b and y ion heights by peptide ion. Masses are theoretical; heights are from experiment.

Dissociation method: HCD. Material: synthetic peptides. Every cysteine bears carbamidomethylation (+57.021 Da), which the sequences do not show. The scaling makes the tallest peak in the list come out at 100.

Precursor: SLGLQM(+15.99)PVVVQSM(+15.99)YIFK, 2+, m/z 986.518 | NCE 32
147.11 12 y1
201.12 28 b2
258.14 89 b3
294.18 40 y2
371.23 26 b4
407.27 13 y3
499.29 17 b5
570.33 23 y4
646.32 23 b6
663.86 8 y11^2
717.36 10 y5
737.38 7 y12^2
743.38 3 b7
801.41 2 y13^2
804.40 26 y6
842.44 4 b8
886.46 2 y15^2
932.45 26 y7
941.51 4 b9
1031.52 38 y8
1040.58 3 b10
1130.59 28 y9
1168.64 9 b11
1229.66 6 y10
1326.71 100 y11
1473.75 13 y12
1601.81 2 y13
1771.91 2 y15

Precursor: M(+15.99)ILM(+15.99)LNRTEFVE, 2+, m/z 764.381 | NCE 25
148.06 13 y1
247.13 27 y2
261.13 25 b2
374.21 23 b3
394.20 12 y3
452.74 2 b7^2
503.26 5 b8^2
521.25 12 b4
523.24 2 y4
567.79 63 b9^2
577.78 4 y9^2
624.29 2 y5
634.32 17 y10^2
634.33 17 b5
641.32 100 b10^2
690.85 45 b11^2
690.86 45 y11^2
748.37 3 b6
780.39 6 y6
894.43 13 y7
904.47 6 b7
1005.52 6 b8
1007.52 14 y8
1134.56 29 b9
1154.55 19 y9
1267.64 24 y10
1281.63 30 b10
1380.70 4 b11
1380.72 4 y11

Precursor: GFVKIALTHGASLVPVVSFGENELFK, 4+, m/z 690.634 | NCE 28
147.11 5 y1
204.14 1 y3^2
205.10 2 b2
294.18 6 y2
304.17 2 b3
407.27 3 y3
432.26 1 b4
465.61 1 b14^3
484.29 1 b9^2
492.25 8 y8^2
497.96 7 b15^3
512.80 1 b10^2
530.98 2 b16^3
535.76 5 y9^2
545.34 1 b5
548.32 2 b11^2
564.01 2 b17^3
585.30 3 y10^2
591.84 7 b12^2
593.02 4 b18^3
616.38 1 b6
648.38 25 b13^2
650.35 5 y5
683.36 6 y12^2
697.91 100 b14^2
729.47 1 b7
739.06 1 y21^3
746.44 11 b15^2
779.39 7 y6
785.09 1 b23^3
795.97 34 b16^2
830.51 1 b8
836.41 46 y7
845.51 5 b17^2
889.02 3 b18^2
967.57 1 b9
983.48 15 y8
1070.52 25 y9
1169.58 8 y10
1268.65 1 y11
1295.75 1 b13
1365.70 1 y12
1394.82 6 b14